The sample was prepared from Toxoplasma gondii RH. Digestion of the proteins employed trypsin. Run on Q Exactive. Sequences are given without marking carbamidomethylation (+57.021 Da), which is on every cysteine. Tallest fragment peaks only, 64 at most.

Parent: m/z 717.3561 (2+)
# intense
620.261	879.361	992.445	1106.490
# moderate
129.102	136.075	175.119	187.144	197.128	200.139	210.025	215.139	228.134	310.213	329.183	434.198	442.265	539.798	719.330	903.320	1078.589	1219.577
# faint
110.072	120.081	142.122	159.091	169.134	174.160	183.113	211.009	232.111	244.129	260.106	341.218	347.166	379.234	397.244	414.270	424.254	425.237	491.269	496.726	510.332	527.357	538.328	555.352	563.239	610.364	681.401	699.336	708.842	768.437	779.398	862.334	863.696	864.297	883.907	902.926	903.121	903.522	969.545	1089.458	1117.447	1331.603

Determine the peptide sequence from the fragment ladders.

The neutral mass of the precursor (m/z 717.3561, 2+) is 1432.698 Da.

Take water plus a proton (19.018) as the start and read the y series from the C-terminus:
y1 175.119: +156.101 = R
y3 347.166: +172.047 = a gap (could be D + G, in either order)
y4 434.198: +87.032 = S
y5 563.239: +129.041 = E
y6 620.261: +57.022 = G
y7 719.330: +99.069 = V
y8 879.361: +160.031 = C(+57.02)
y9 992.445: +113.084 = L/I
y10 1106.490: +114.045 = N
y11 1219.577: +113.087 = L/I
From the last y ion to the intact peptide (MH+): 214.13 = a gap (could be L/I + T, in either order)

b series from the N-terminal end, starting value H+ (1.007):
b2 215.139: +214.132 = a gap (could be L/I + T, in either order)
b4 442.265: +227.126 = a gap (could be A + R, or L/I + N, or Q + V, in either order)
b5 555.352: +113.087 = L/I

That gives {214.132}LNLCVGES{172.047}R; these steps do not settle the rest. Read L as L or I.

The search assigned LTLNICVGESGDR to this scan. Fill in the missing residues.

Gap 214.132 -> LT (214.132)
Gap 172.047 -> GD (172.048)
Peptide mass: 1432.698 Da (calculated).

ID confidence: almost certain, 99%
Fragment ions:
mz,ion
175.119,y1
347.166,y3
434.198,y4
563.239,y5
620.261,y6
719.330,y7
879.361,y8
992.445,y9
496.726,y9++
1106.490,y10
1219.577,y11
215.139,b2
442.265,b4
555.352,b5
862.334,y8-NH3
1089.458,y10-NH3
197.128,b2-H2O
310.213,b3-H2O
424.254,b4-H2O
425.237,b4-NH3
538.328,b5-NH3
187.144,a2
414.270,a4
527.357,a5
708.842,p-NH3++
200.139,int LN-CO
228.134,int LN
232.111,int CV-CO
260.106,int CV
329.183,int TLN
341.218,int LNI